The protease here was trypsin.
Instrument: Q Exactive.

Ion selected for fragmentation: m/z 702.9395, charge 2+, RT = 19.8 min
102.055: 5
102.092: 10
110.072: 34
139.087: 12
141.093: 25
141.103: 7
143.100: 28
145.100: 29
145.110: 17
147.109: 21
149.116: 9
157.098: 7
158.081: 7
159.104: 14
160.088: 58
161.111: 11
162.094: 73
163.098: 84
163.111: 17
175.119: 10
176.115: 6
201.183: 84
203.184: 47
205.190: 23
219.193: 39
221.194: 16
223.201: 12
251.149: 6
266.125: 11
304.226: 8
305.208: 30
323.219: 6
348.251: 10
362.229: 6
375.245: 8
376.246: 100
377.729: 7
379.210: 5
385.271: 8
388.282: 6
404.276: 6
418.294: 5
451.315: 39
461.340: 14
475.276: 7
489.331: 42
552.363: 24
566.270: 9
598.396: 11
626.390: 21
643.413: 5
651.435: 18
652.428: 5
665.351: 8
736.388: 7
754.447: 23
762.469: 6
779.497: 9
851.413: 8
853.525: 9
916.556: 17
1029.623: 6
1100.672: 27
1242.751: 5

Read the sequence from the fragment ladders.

Precursor m/z 702.9395, charge 2+, neutral mass 1403.864 Da.

y-ion series, C-terminus onward, starting at 19.018 (water plus a proton):
y1 451.315: +432.297 = K(+304.21)
y2 552.363: +101.048 = T
y3 651.435: +99.072 = V
y4 779.497: +128.062 = Q
y5 916.556: +137.059 = H
y6 1029.623: +113.067 = L/I
The gap from the last y ion to the whole peptide (MH+) is 375.25, which corresponds to A with the terminal +304.21

b ladder from the N-terminus, baseline proton = 1.007:
b1 376.246: +375.239 = A with the terminal +304.21
b2 489.331: +113.085 = L/I
b3 626.390: +137.059 = H
b4 754.447: +128.057 = Q
b5 853.525: +99.078 = V
Difference between MH+ less water and the last b ion: 533.34 = a gap consistent with K(+304.21) + T

Peptide match (+304.21)-AIHQVTK(+304.21); calc. mass 1403.871 Da. The mass differences alone cannot distinguish L from I.

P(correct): 0.99
Interpreted peaks:
b1 376.246
b2 489.331
y1 451.315
immonium H 110.072
y2 552.363
b4 754.447
b3 626.390
y3 651.435
y5 916.556
a2 461.340
a3 598.396
a1 348.251
b5 853.525
y4 779.497
b4^2 377.729
y4-NH3 762.469
y6 1029.623
internal IHQ 379.210